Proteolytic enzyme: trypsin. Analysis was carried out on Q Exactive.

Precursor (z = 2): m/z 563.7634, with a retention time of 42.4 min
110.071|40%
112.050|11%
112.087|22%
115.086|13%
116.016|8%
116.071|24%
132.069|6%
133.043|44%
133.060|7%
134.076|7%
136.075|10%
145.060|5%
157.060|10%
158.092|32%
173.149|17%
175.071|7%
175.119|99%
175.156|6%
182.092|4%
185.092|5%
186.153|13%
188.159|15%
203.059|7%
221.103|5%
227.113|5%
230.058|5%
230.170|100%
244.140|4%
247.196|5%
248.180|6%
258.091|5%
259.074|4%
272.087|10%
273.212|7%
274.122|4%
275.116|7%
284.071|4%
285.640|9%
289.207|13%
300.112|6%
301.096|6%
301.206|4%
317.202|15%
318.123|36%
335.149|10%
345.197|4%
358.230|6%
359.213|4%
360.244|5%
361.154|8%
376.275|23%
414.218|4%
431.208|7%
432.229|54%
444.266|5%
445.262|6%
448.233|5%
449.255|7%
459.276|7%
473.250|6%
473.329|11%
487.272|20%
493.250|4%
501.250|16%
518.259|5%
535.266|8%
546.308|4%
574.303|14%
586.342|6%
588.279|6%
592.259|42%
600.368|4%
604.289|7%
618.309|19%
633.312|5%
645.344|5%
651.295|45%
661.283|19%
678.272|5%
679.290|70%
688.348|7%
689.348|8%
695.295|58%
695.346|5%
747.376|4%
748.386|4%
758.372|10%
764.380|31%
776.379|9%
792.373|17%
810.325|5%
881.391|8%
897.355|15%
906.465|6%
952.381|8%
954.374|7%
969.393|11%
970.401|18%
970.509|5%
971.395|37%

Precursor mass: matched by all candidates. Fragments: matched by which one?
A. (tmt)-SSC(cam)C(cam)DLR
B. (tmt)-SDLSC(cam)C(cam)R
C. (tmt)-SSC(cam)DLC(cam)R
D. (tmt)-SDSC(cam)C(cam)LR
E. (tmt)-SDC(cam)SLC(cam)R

Candidate E, (tmt)-SDC(cam)SLC(cam)R.

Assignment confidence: 99%
Peak annotations: 112.09 -> Imm-R-NH3, 133.04 -> Imm-C(cam), 158.09 -> y1-NH3, 175.12 -> y1, 230.17 -> intact tag, 289.21 -> a1, 317.20 -> b1, 318.12 -> y2-NH3, 335.15 -> y2, 361.15 -> int. C(cam)SL, 414.22 -> b2-H2O, 431.21 -> y3-NH3, 432.23 -> b2, 448.23 -> y3, 535.27 -> y4, 592.26 -> b3, 651.30 -> a4, 661.28 -> b4-H2O, 678.27 -> y5-NH3, 679.29 -> b4, 695.30 -> y5, 764.38 -> a5, 792.37 -> b5, 810.33 -> y6